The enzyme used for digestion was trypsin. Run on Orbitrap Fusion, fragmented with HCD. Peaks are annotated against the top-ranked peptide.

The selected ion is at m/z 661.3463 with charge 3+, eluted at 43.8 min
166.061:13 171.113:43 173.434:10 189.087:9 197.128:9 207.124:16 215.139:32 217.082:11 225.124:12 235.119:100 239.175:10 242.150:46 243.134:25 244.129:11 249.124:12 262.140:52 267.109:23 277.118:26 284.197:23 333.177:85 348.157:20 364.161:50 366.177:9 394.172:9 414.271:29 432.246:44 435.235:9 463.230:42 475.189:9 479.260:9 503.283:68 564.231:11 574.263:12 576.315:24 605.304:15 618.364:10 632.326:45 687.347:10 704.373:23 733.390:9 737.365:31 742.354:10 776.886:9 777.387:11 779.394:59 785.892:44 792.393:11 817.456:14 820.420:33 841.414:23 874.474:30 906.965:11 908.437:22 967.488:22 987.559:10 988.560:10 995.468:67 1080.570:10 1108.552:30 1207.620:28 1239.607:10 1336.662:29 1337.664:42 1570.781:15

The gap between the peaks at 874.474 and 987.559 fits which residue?
Observed 113.085, residue mass 113.084, matched to leucine or isoleucine (L/I).

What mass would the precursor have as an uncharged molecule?
Computed: 1981.017 Da. Method: (m/z − 1.00728) × 3.

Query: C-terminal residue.
Lysine, written K.

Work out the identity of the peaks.
171.113 is b(2); 189.087 is int. SE-CO; 207.124 is int. PH-CO; 217.082 is int. SE; 235.119 is int. PH; 242.150 is int. LQ; 244.129 is y(2)-H2O; 249.124 is int. EF-CO; 262.140 is y(2); 267.109 is int. HE; 277.118 is int. EF; 284.197 is b(3); 333.177 is y(3); 348.157 is int. FEA; 364.161 is int. PHE; 366.177 is int. HEV; 432.246 is y(4); 463.230 is int. PHEV; 479.260 is int. HEVL; 503.283 is y(5); 576.315 is int. PHEVL; 632.326 is y(6); 737.365 is y(13)^2; 776.886 is y(14)-H2O^2; 777.387 is y(14)-H2O^2+i; 779.394 is y(7); 785.892 is y(14)^2; 841.414 is y(15)-NH3^2; 874.474 is b(8); 908.437 is y(8); 987.559 is b(9); 988.560 is b(9)+i; 995.468 is y(9); 1108.552 is y(10); 1207.620 is y(11); 1336.662 is y(12); 1337.664 is y(12)+i; 1570.781 is y(14)

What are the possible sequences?
  GILQPHEVLSEFEAVADK | high

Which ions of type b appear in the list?
b2, b3, b8 and b9.